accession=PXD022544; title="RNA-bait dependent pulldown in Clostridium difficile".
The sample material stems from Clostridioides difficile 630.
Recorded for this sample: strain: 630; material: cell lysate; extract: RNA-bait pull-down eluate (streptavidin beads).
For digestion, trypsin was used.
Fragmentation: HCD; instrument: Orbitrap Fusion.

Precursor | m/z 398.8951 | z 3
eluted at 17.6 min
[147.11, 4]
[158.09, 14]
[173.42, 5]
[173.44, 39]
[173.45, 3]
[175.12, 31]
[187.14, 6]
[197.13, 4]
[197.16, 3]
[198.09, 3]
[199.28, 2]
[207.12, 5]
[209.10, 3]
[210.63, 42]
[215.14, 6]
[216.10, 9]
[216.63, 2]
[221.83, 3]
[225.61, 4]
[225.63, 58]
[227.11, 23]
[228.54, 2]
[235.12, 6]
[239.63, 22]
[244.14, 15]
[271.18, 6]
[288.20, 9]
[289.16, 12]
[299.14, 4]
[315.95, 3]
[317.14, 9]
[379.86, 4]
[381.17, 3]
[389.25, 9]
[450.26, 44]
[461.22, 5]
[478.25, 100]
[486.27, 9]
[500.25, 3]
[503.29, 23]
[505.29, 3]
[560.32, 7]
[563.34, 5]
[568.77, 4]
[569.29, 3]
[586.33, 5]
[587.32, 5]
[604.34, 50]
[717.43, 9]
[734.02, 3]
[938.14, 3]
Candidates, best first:
1) SRPHITNTLR	99%
Mods: none
Molecular formula: C50H87N19O15
Theoretical neutral mass: 1193.6629 Da
Share of listed intensity explained: 64%
Cleavages seen: 7 of 9
Observed mass: 1193.663 Da
Order taken from the database: S1-R2, P3-H4
Fragment assignments:
y1-NH3	158.09
y1	175.12
int IT-CO	187.14
int IT-H2O	197.13
int TN-H2O	198.09
int PH-CO	207.12
int IT	215.14
int TN	216.10
b2-NH3	227.11
int PH	235.12
b4²⁺	239.63
b2	244.14
y2-NH3	271.18
y2	288.20
int TNT-H2O	299.14
int TNT	317.14
y3	389.25
a4	450.26
b4	478.25
y4-NH3	486.27
y4	503.29
y5-H2O	586.33
y5	604.34
y6	717.43